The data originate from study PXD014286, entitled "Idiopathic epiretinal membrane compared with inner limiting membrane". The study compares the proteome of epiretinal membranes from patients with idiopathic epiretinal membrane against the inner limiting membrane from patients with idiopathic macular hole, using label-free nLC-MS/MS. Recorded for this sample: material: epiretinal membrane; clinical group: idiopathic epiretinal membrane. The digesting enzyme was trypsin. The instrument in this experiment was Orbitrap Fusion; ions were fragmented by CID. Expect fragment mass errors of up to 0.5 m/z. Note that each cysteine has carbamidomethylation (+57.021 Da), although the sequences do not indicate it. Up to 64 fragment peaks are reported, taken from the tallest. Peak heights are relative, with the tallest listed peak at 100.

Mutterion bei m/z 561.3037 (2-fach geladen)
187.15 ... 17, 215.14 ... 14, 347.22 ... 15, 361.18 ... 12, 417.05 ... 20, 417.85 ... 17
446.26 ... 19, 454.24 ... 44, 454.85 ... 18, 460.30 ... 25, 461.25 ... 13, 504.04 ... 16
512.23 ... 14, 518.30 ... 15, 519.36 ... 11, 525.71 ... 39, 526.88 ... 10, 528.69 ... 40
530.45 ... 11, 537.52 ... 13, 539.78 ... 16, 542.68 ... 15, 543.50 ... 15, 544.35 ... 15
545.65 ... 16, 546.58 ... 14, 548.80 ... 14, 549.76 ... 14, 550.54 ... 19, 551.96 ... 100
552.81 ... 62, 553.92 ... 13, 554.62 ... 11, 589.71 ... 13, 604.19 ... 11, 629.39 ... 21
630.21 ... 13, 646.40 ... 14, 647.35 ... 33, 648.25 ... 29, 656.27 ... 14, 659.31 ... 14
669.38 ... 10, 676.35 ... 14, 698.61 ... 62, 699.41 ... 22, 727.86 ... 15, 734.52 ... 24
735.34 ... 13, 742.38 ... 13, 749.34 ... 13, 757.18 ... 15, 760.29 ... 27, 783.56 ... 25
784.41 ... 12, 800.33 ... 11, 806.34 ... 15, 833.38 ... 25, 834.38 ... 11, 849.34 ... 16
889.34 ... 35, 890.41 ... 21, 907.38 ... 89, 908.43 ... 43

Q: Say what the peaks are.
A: 347.22 y3, 446.26 y4, 646.40 y6, 806.34 y7, 907.38 y8, 454.24 y8(2+), 215.14 b2, 676.35 b6, 187.15 a2, 551.96 precursor-18(2+), 908.43 y8 iso1

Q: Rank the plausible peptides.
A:
1) TITCSLVTAR (very strong)

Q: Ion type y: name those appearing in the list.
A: y3, y4, y6, y7 and y8.

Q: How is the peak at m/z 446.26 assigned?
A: The ion observed at m/z 446.26 is y4. It represents the last 4 residues (VTAR), charge 1+.